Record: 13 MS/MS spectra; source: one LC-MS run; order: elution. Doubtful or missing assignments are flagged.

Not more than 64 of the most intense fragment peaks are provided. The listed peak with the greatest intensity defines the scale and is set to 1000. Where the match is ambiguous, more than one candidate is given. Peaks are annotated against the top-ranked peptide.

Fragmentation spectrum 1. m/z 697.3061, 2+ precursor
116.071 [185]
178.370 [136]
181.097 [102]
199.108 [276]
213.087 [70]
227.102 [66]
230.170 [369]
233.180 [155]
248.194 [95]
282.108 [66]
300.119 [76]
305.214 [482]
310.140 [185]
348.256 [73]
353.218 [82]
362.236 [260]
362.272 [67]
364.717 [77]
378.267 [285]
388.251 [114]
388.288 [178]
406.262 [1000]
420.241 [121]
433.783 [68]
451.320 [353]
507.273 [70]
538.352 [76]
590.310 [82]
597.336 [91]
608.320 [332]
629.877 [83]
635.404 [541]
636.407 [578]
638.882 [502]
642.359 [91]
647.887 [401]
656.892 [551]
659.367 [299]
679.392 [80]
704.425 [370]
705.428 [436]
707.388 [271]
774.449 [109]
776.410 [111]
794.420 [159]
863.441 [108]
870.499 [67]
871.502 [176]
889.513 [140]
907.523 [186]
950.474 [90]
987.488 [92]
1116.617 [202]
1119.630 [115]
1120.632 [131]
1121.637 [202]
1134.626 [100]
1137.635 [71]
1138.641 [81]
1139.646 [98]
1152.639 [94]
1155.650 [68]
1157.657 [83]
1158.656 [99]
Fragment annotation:
ion	m/z
y1+ +P	116.07
b1+ +(+304.21)-D	420.24
b2+ +S	507.27
b3+ +T	608.32
b4+ +V	707.39
b5+ +S	794.42
y2-H3PO4+	199.11
b3-H2O+	590.31
b5-H2O+	776.41
b6-H2O+	863.44
b7-H2O+	950.47
a4+	679.39
cleaved tag	305.21
Hits:
1. (+304.21)-DSTVSSSET(+79.97)P [75%]
2. (+304.21)-DSTVSSS(+79.97)ETP [10%]
3. (+304.21)-DSTVSS(+79.97)SETP [5%]
The peaks do not settle the modification site.

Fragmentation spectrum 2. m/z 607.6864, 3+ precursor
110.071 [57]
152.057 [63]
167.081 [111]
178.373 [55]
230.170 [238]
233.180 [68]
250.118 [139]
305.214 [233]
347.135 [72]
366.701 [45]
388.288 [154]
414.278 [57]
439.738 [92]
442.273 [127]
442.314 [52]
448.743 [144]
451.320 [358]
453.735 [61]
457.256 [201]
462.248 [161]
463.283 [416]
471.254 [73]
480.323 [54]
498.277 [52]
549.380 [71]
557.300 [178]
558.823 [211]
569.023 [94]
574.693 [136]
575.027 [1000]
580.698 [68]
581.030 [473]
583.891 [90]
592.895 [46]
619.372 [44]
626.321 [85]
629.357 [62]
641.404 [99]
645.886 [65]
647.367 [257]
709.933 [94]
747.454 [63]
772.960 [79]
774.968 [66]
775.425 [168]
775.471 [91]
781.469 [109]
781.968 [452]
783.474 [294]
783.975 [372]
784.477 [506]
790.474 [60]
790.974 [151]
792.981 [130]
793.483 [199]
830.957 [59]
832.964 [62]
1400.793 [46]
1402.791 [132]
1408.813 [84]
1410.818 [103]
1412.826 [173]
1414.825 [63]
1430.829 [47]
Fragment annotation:
ion	m/z
y1+ +K(+304.21)	451.32
y2++ +K(+304.21)	442.31
y4++ +TL	549.38
b1+ +(+304.21)-H	442.27
b2+ +D	557.30
y5-H3PO4++	583.89
y6-H3PO4++	641.40
b3-H3PO4+	626.32
a1+	414.28
precursor-H3PO4+++	575.03
Imm-H	110.07
cleaved tag	305.21
Hits:
1. (+304.21)-HDS(+79.97)TLK(+304.21)K(+304.21) [95%]
Theoretical neutral mass: 1820.0379 Da
Explained intensity: 25%
Bond coverage: 5 of 6

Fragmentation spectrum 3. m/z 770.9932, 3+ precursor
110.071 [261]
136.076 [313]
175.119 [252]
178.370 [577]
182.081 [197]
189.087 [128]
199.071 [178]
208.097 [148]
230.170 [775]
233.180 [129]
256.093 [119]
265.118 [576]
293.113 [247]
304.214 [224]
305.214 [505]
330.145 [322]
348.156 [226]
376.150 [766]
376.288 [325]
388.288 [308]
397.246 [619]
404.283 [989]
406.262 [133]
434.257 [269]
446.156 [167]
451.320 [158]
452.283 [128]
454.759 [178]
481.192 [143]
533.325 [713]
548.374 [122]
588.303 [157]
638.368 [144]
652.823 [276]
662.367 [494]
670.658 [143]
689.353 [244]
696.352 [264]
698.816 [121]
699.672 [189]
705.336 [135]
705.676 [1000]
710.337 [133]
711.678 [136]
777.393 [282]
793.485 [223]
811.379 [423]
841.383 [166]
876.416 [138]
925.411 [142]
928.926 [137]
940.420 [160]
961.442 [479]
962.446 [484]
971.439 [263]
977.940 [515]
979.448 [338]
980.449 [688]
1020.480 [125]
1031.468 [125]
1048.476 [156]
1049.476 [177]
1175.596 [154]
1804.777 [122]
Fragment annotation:
ion	m/z
y1+ +R	175.12
y2++ +K(+304.21)	304.21
y4+ +GE	793.49
y4++	397.25
y5++ +D	454.76
b1+ +(+304.21)-E	434.26
b3+ +FD	696.35
b4+ +D	811.38
b5+ +E	940.42
a1+	406.26
cleaved tag	305.21
Hits:
1. (+304.21)-EFDDES(+79.97)S(+79.97)EDGEK(+304.21)R [90%]
Theoretical neutral mass: 2309.9587 Da
Explained intensity: 17%
Bond coverage: 8 of 12

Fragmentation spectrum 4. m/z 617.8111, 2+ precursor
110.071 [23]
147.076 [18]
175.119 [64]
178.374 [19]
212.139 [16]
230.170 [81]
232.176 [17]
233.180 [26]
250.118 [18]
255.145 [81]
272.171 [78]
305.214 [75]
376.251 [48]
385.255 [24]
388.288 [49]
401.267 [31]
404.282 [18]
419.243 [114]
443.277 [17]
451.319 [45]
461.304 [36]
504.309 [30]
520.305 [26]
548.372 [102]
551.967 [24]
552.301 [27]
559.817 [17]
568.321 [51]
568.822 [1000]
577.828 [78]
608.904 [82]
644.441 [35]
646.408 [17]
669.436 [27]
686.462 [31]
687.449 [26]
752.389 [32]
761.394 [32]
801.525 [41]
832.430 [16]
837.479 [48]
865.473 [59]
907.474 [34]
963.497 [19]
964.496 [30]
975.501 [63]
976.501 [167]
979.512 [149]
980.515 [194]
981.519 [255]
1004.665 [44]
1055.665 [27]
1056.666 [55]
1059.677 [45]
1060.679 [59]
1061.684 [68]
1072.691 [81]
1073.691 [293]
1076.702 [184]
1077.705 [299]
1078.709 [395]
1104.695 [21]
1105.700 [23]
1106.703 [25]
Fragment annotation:
ion	m/z
y1+ +R	175.12
y2+ +P	272.17
y3+ +L	385.26
b1+ +(+304.21)-A	376.25
b3+ +GS	520.31
y2-NH3+	255.15
y7-H3PO4+	761.39
b5-H3PO4+	752.39
b6-H3PO4+	865.47
precursor-H3PO4++	568.82
cleaved tag	305.21
Hits:
1. (+304.21)-AGSYS(+79.97)LPR [98%]
Theoretical neutral mass: 1233.6079 Da
Explained intensity: 29%
Bond coverage: 5 of 7

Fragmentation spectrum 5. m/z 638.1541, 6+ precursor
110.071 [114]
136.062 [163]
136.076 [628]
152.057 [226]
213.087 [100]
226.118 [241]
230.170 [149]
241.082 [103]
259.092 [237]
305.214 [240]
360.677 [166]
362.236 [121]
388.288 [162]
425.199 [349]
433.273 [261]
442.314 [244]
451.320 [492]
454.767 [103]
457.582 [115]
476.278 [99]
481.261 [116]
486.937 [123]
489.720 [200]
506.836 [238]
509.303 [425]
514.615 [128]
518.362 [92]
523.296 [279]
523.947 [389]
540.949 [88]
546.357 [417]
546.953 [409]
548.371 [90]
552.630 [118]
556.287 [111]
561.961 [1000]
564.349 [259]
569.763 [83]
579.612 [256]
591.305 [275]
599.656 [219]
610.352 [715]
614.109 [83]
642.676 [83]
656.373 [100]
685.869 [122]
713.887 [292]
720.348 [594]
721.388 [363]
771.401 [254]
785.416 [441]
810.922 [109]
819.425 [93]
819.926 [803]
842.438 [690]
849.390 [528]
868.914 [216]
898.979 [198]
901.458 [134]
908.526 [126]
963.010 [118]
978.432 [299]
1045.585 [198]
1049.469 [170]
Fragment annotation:
ion	m/z
y1+ +K(+304.21)	451.32
y2++ +K(+304.21)	442.31
y3++ +E	506.84
y4++ +D	564.35
y9++	868.91
y9+++	579.61
b2+ +(+304.21)-AG	433.27
b3+ +I	546.36
b6+ +PQH	908.53
b6++	454.77
b7+ +H	1045.59
b7++	523.30
b10++ +PPM	685.87
b10+++	457.58
b11++ +A	721.39
b11+++	481.26
b12++ +Q	785.42
b12+++	523.95
b13++ +N	842.44
b13+++	561.96
b14++ +L	898.98
b14+++	599.66
b15++ +Q	963.01
y6-H3PO4++	656.37
y7-H3PO4++	713.89
y8-H3PO4++	771.40
y9-H3PO4++	819.93
y10-H3PO4++	901.46
a3+	518.36
internal-PD	213.09
internal-PQ	226.12
Imm-H	110.07
Imm-Y	136.08
cleaved tag	305.21
Hits:
1. (+304.21)-AGIPQHHPPMAQNLQYPDDS(+79.97)DDEK(+304.21)K(+304.21) [99%]
Theoretical neutral mass: 3822.8858 Da
Explained intensity: 60%
Bond coverage: 15 of 24

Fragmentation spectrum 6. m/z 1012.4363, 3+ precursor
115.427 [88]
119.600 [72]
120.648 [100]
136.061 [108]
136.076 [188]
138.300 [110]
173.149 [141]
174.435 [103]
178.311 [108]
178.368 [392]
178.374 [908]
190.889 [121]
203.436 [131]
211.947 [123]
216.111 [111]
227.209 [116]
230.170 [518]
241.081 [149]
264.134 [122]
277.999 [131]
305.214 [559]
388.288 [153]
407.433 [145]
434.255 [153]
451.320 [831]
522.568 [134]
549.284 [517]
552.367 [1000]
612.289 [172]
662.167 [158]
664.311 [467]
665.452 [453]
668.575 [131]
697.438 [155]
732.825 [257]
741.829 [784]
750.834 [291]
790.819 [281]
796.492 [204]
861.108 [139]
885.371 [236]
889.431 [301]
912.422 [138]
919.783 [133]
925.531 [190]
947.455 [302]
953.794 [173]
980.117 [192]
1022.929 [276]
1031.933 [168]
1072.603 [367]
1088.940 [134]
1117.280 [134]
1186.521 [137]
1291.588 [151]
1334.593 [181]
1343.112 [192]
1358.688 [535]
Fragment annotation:
ion	m/z
y1+ +K(+304.21)	451.32
y2+ +T	552.37
y3+ +I	665.45
y4+ +M	796.49
y5+ +E	925.53
y6+ +F	1072.60
y9+ +GND	1358.69
b1+ +(+304.21)-E	434.26
b2+ +D	549.28
b3+ +D	664.31
b5-H3PO4+	889.43
cleaved tag	305.21
Hits:
1. (+304.21)-EDDRS(+79.97)QHS(+79.97)SGNGNDFEMITK(+304.21) [50%]
2. (+304.21)-EDDRS(+79.97)QHSS(+79.97)GNGNDFEMITK(+304.21) [35%]
3. (+304.21)-EDDRSQHS(+79.97)S(+79.97)GNGNDFEMITK(+304.21) [15%]
The peaks do not settle the modification site.

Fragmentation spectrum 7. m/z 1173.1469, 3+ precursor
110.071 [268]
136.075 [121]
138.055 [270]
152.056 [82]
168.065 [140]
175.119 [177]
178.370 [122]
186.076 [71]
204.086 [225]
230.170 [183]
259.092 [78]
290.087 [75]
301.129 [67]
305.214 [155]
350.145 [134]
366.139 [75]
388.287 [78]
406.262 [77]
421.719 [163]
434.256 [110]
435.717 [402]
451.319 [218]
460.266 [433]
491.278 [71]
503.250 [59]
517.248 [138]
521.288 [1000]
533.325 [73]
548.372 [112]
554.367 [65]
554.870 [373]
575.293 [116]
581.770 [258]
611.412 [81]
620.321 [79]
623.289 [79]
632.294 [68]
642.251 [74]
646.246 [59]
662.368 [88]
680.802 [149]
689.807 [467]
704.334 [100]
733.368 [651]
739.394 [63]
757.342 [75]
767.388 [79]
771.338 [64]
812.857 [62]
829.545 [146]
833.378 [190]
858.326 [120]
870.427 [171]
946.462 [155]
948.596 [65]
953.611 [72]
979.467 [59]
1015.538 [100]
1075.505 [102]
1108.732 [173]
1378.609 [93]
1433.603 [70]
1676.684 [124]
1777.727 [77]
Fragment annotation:
ion	m/z
y1+ +R	175.12
y3+ +WV	460.27
y4+ +D	575.29
y5+ +E	704.33
y6+ +E	833.38
y7+ +L	946.46
y8+ +E	1075.51
b1+ +(+304.21)-T	406.26
b2+ +D	521.29
b4+ +PD	733.37
b5+ +H	870.43
b5++	435.72
b6++ +Y	517.25
b7++ +E	581.77
b8++ +T	632.29
b9+ +D	1378.61
b9++	689.81
b10++ +Y	771.34
y11-H3PO4+	1433.60
y14-H3PO4+	1676.68
y15-H3PO4+	1777.73
b8-H2O++	623.29
b9-H2O++	680.80
b11-H2O++	812.86
internal-EE	259.09
internal-HY	301.13
internal-PDH	350.15
internal-PDHYE	642.25
Imm-H	110.07
Imm-Y	136.08
cleaved tag	305.21
Hits:
1. (+304.21)-TDPDHYETDYTTGGES(+79.97)C(+57.02)EELEEDWVR [98%]
Theoretical neutral mass: 3516.4149 Da
Explained intensity: 62%
Bond coverage: 16 of 25

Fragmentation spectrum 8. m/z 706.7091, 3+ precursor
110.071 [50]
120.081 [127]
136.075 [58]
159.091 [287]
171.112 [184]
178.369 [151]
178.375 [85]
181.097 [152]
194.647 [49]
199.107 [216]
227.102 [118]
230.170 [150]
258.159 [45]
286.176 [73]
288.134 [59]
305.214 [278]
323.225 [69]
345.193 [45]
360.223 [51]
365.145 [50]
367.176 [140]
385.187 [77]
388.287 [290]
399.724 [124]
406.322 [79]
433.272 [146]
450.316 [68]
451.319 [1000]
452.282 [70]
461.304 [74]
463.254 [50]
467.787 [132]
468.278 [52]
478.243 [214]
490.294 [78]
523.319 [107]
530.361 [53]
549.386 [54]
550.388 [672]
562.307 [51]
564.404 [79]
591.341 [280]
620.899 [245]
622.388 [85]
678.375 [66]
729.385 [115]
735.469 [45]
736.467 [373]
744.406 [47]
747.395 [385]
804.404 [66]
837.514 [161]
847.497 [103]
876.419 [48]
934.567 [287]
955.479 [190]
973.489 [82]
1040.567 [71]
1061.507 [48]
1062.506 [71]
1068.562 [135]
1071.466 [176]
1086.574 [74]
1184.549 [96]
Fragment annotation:
ion	m/z
y1+ +K(+304.21)	451.32
y2+ +V	550.39
y3+ +W	736.47
y4+ +T	837.51
y5+ +P	934.57
y5++	467.79
b1+ +(+304.21)-Q	433.27
b2+ +G	490.29
b3+ +T	591.34
b4+ +S	678.38
b7+ +S(+79.97)PE	1071.47
b8+ +L	1184.55
y3-NH3++	360.22
b5-H3PO4+	747.40
b7-H3PO4+	973.49
b8-H3PO4+	1086.57
internal-PT-CO	171.11
internal-PT-H2O	181.10
internal-PT	199.11
internal-PE	227.10
internal-TW	288.13
internal-PTW-H2O	367.18
internal-PTW	385.19
Imm-W	159.09
cleaved tag	305.21
Hits:
1. (+304.21)-QGTSS(+79.97)PELPTWVK(+304.21) [95%]
Theoretical neutral mass: 2117.1055 Da
Explained intensity: 61%
Bond coverage: 10 of 12

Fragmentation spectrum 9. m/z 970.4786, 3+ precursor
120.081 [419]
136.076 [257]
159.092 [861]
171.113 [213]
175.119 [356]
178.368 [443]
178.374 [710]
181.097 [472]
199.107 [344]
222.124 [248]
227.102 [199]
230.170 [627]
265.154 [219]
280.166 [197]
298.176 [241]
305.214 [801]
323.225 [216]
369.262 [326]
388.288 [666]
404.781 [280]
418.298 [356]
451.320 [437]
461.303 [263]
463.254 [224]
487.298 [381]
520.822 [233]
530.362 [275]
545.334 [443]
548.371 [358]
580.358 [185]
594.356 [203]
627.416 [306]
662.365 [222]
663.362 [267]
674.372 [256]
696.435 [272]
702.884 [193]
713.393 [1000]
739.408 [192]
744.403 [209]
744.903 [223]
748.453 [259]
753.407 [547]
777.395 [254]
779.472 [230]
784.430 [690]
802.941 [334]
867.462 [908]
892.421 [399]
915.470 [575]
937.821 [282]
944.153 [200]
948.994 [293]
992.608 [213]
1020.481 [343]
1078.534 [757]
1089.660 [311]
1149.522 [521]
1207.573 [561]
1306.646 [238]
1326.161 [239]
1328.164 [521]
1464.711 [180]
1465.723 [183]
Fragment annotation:
ion	m/z
y1+ +R	175.12
y4+ +VVN	487.30
y6+ +PE	713.39
y7+ +A	784.43
y8+ +M	915.47
y9+ +Y	1078.53
y10+ +E	1207.57
y11+ +V	1306.65
y13+ +GT	1464.71
b1++ +(+304.21)-K(+304.21)	369.26
b2++ +A	404.78
b4-H3PO4++	520.82
b5-H3PO4++	594.36
b6-H3PO4++	674.37
b7-H3PO4++	702.88
b8-H3PO4++	753.41
b9-H3PO4++	802.94
b10-H3PO4++	867.46
b11-H3PO4++	948.99
precursor-H3PO4+++	937.82
Imm-F	120.08
Imm-Y	136.08
cleaved tag	305.21
y13+ isotope	1465.72
Hits:
1. (+304.21)-K(+304.21)AYS(+79.97)FC(+57.02)GTVEYMAPEVVNR [99%]
Theoretical neutral mass: 2908.4150 Da
Explained intensity: 43%
Bond coverage: 11 of 18

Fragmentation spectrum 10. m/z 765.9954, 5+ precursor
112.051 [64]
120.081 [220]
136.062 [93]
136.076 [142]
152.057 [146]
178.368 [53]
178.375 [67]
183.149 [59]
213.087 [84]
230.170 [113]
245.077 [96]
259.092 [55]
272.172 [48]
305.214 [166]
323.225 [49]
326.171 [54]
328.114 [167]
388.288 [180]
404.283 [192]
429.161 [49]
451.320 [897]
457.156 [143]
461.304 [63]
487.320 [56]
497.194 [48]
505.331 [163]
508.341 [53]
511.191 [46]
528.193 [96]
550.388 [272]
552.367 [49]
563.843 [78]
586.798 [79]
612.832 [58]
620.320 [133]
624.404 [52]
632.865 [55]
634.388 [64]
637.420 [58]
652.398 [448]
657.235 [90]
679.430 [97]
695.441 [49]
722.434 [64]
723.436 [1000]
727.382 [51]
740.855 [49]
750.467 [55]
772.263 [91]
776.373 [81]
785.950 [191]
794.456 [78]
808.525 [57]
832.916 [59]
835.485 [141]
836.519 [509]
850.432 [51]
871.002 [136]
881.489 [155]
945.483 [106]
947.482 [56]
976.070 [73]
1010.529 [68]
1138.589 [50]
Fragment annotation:
ion	m/z
y1+ +K(+304.21)	451.32
y2+ +V	550.39
y3+ +E	679.43
y4+ +D	794.46
y5+ +S	881.49
y6+ +E	1010.53
y7+ +Q	1138.59
y8++ +K(+304.21)	785.95
y9++ +V	835.49
y10++ +A	871.00
y12++ +PL	976.07
b1+ +(+304.21)-V	404.28
b2+ +T	505.33
b3+ +F	652.40
b4+ +A	723.44
b5+ +L	836.52
b2-H2O+	487.32
b3-H2O+	634.39
a3+	624.40
a4+	695.44
a5+	808.53
internal-PD	213.09
internal-DE	245.08
internal-LPD	326.17
internal-PDD	328.11
internal-PDDE	457.16
internal-PDDEA	528.19
internal-PDDEAE	657.24
Imm-F	120.08
cleaved tag	305.21
Hits:
1. (+304.21)-VTFALPDDEAEDTS(+79.97)PLAVK(+304.21)QESDEVK(+304.21) [90%]
2. (+304.21)-VTFALPDDEAEDT(+79.97)SPLAVK(+304.21)QESDEVK(+304.21) [10%]
The peaks do not settle the modification site.
Theoretical neutral mass: 3824.9430 Da
Explained intensity: 70%
Bond coverage: 16 of 25

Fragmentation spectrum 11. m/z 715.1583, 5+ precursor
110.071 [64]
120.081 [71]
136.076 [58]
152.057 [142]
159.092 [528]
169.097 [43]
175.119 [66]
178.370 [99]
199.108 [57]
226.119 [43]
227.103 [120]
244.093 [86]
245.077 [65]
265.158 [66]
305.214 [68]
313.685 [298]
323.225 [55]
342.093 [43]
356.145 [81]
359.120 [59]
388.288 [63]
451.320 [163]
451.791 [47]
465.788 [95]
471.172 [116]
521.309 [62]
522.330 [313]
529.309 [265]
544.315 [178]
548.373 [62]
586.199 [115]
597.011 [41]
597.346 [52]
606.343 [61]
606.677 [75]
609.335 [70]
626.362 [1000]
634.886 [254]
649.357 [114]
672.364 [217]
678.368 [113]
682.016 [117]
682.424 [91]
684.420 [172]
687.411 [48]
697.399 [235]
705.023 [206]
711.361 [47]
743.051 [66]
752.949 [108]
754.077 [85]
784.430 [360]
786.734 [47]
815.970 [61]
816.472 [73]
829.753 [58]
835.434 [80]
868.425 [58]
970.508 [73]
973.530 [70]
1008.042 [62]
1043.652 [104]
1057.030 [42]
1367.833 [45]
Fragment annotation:
ion	m/z
y1+ +R	175.12
y5+	529.31
y5++	265.16
y6+ +P	626.36
y6++	313.69
y7+ +A	697.40
y8+ +S	784.43
y9+ +W	970.51
b6++	465.79
b7+ +L	1043.65
b7++	522.33
b9++ +PQ	634.89
b10+ +V	1367.83
b10++	684.42
b11++ +H	752.95
b12+++ +G	521.31
b15+++ +S(+79.97)WE	682.02
b18+++ +SLN	786.73
b19+++ +E	829.75
y6-NH3+	609.34
b13-H3PO4++	815.97
b15-H3PO4++	973.53
b16-H2O++	1057.03
internal-AP	169.10
internal-PQ	226.12
internal-NE	244.09
internal-ED	245.08
internal-NED	359.12
Imm-H	110.07
Imm-W	159.09
cleaved tag	305.21
b13-H3PO4++ isotope	816.47
Hits:
1. (+304.21)-RELAGVLPQVHGS(+79.97)WESLNEDWSAPPASVR [98%]
Theoretical neutral mass: 3570.7581 Da
Explained intensity: 63%
Bond coverage: 15 of 28

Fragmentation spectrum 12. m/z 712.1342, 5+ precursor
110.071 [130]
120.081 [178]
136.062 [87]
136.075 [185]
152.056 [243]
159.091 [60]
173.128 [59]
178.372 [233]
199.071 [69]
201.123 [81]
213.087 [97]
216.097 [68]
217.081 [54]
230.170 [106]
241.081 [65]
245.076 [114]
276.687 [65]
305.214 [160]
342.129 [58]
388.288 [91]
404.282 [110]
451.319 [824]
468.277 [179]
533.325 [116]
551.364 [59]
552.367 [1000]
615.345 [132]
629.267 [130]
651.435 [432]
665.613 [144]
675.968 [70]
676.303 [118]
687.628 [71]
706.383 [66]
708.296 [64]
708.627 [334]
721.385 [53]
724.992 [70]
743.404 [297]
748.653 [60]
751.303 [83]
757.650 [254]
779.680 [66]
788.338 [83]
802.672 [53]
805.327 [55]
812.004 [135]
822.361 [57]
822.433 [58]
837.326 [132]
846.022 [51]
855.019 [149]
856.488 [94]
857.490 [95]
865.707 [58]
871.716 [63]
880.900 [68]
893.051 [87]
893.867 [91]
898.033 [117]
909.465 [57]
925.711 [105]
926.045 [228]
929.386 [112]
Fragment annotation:
ion	m/z
y1+ +K(+304.21)	451.32
y2+ +T	552.37
y2++	276.69
y3+ +V	651.44
b7++	629.27
b9++ +ED	751.30
b11++ +GD	837.33
b12++ +L	893.87
b13++ +A	929.39
b14+++ +H	665.61
b15+++ +E	708.63
b16+++ +F	757.65
b17+++ +Y	812.00
b18+++ +E	855.02
b19+++ +E	898.03
internal-VT-CO	173.13
internal-VT	201.12
internal-DE-CO	217.08
internal-DE	245.08
Imm-H	110.07
Imm-F	120.08
Imm-Y	136.08
cleaved tag	305.21
Hits:
1. (+304.21)-RGSM(+15.99)FY(+79.97)DEDGDLAHEFYEETIVTK(+304.21) [70%]
2. (+304.21)-RGS(+79.97)M(+15.99)FYDEDGDLAHEFYEETIVTK(+304.21) [30%]
The peaks do not settle the modification site.

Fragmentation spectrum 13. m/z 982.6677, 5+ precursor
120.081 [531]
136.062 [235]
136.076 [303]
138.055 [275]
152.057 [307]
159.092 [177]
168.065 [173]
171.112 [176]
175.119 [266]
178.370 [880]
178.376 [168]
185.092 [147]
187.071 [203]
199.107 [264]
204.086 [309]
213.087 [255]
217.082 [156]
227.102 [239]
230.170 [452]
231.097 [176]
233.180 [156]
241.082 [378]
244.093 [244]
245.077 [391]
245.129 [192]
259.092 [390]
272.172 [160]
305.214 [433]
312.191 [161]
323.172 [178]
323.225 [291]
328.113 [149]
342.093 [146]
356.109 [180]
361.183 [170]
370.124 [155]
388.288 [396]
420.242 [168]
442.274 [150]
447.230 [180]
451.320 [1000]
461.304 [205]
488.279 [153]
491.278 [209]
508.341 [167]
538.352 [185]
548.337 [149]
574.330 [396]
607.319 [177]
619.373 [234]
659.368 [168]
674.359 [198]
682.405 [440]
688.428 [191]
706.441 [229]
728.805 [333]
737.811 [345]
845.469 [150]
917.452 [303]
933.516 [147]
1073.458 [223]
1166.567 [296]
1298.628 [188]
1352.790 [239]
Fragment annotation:
ion	m/z
y1+ +R	175.12
y3+ +GE	361.18
y5+ +FV	607.32
y10+	1166.57
b6+	1073.46
b2-H3PO4+	488.28
b3-H3PO4+	674.36
Imm-F	120.08
Imm-W	159.09
cleaved tag	305.21
Hits:
1. (+304.21)-NS(+79.97)WATEPTLVLDTEAK(+304.21)DEPDWEDSPEVSTEELFVGER [55%]

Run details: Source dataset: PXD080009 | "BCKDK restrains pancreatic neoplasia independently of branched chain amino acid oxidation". This sample is of Mus musculus origin. Sample details: material: pancreas tissue; extract: phosphopeptide enrichment (Fe-NTA). Proteins were digested with trypsin. Run on Orbitrap Fusion Lumos, fragmented with HCD.